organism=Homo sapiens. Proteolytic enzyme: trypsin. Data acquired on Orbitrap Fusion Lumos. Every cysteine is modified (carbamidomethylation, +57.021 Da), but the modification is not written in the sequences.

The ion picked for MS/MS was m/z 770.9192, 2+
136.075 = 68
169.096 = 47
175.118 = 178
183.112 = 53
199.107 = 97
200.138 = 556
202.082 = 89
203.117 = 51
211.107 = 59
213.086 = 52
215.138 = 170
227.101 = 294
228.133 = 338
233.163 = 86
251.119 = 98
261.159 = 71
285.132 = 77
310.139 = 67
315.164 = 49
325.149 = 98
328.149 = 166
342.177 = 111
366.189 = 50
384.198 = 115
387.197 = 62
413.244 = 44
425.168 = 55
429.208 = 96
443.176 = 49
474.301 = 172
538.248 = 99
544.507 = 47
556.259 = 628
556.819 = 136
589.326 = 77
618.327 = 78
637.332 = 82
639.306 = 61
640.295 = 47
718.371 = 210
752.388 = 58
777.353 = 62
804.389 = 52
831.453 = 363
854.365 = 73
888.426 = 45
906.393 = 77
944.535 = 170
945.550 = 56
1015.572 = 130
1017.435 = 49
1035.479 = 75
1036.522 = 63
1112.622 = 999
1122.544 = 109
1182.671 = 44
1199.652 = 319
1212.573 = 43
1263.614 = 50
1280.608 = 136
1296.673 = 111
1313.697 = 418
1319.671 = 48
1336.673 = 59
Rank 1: NLNSPALLEDSVIR (very strong, 99%)
Modifications: none; Theoretical neutral mass: 1539.8257 Da; Mass error: -1.2 ppm; Share of listed intensity explained: 55%; Taxon: Homo sapiens
Assignments:
  1112.622 y_10
  200.138 a_2
  1313.697 y_12
  831.453 y_7
  228.133 b_2
  1199.652 y_11
  718.371 y_6
  175.118 y_1
  474.301 y_4
  944.535 y_8
  556.819 y_10^2
  1015.572 y_9
  342.177 b_3
  1296.673 y_12-NH3
  325.149 b_3-NH3
  429.208 b_4
  202.082 NS internal
  589.326 y_5
  211.107 b_2-NH3
  315.164 LNS internal
  169.096 PA internal